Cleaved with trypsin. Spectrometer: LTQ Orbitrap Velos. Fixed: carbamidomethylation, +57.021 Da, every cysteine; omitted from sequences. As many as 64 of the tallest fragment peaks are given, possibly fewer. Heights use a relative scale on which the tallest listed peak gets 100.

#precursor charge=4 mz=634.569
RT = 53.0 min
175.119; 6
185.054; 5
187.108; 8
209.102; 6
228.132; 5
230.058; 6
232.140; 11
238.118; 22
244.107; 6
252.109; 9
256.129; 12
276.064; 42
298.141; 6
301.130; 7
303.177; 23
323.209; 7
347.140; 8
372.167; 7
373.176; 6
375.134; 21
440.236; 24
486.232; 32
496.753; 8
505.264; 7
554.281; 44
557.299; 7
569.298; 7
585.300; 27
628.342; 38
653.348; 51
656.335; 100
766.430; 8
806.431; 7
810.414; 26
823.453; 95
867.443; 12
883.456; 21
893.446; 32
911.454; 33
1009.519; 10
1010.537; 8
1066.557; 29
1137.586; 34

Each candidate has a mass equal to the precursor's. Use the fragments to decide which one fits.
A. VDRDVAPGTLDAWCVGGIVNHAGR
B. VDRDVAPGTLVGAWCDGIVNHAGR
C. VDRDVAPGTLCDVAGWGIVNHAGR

C.

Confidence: 0.99
Assignments:
175.119	y1
187.108	a2
209.102	internal-HA
228.132	internal-VAG
232.140	y2
238.118	internal-PGT-18
244.107	internal-GW
252.109	internal-NH
256.129	internal-PGT
276.064	internal-CD
301.130	internal-GWG
303.177	y3
372.167	internal-AGWG
375.134	internal-CDV
440.236	y4
486.232	b4
496.753	y9-17^2
505.264	y9^2
554.281	y5
557.299	a5
569.298	y11^2
585.300	b5
628.342	a6
653.348	y6
656.335	b6
766.430	y7
806.431	y8-17
810.414	b8
823.453	y8
883.456	a9
893.446	b9-18
911.454	b9
1009.519	y9
1066.557	y10
1137.586	y11